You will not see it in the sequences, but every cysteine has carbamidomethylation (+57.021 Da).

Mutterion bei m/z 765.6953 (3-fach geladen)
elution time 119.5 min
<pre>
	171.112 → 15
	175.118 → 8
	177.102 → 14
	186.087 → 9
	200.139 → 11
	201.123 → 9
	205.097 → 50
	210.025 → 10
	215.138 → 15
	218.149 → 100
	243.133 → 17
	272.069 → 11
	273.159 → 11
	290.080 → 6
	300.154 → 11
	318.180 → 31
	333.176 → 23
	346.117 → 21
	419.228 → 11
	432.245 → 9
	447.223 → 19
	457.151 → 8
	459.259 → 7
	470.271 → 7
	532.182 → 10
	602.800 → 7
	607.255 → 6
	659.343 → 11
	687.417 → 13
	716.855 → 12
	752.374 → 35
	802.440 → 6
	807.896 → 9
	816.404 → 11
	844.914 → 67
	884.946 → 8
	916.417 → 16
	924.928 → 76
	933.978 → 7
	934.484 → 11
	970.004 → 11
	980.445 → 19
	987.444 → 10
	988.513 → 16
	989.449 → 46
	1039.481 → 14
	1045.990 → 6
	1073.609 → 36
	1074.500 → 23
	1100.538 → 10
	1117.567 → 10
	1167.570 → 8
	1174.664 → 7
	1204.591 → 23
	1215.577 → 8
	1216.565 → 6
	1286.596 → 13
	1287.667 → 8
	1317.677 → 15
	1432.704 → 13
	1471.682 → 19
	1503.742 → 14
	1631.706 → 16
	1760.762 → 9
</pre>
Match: FGLECGQADLSEWDRVVDAK (firm)
PTMs: only the fixed ones; Chemical formula: C99H151N27O34S; Precursor error: +0.1 ppm; Share of listed intensity explained: 78%; Cleavages seen: 17 of 19; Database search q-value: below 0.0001; Protein: CTP synthase (pyrG, Q9HXZ4); Position in protein: 263-282; Taxon: Pseudomonas aeruginosa; Neutral mass: 2294.064 Da; Residues the ladder does not order: R15-V16, A19-K20
Assigned peaks: 171.11: int. GL, 177.10: a2, 186.09: int. GQ, 200.14: y2-18, 201.12: y2-17, 205.10: b2, 215.14: int. LE-28, 218.15: y2, 243.13: int. LE, 272.07: int. EC-18, 290.08: int. EC, 300.15: int. GLE, 318.18: b3, 333.18: y3, 346.12: int. CGQ, 419.23: a4, 432.25: y4, 447.22: b4, 470.27: int. DRVV, 602.80: y10^2+, 607.26: b5, 659.34: y11^2+, 687.42: y6, 716.86: y12^2+, 752.37: y13^2+, 802.44: y7, 807.90: y14-17^2+, 816.40: y14^2+, 844.91: y15^2+, 916.42: y16-17^2+, 924.93: y16^2+, 980.45: y17-18^2+, 988.51: y8, 989.45: y17^2+, 1045.99: y18^2+, 1074.50: y19^2+, 1100.54: y9-17, 1117.57: y9, 1204.59: y10, 1317.68: y11, 1432.70: y12, 1503.74: y13

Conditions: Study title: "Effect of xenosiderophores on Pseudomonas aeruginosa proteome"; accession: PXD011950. The sample material stems from Pseudomonas aeruginosa PAO1. Conditions of this sample: strain: PAO1; material: cell lysate; medium: iron-starvation medium. The protease here was trypsin. MS used: Q Exactive.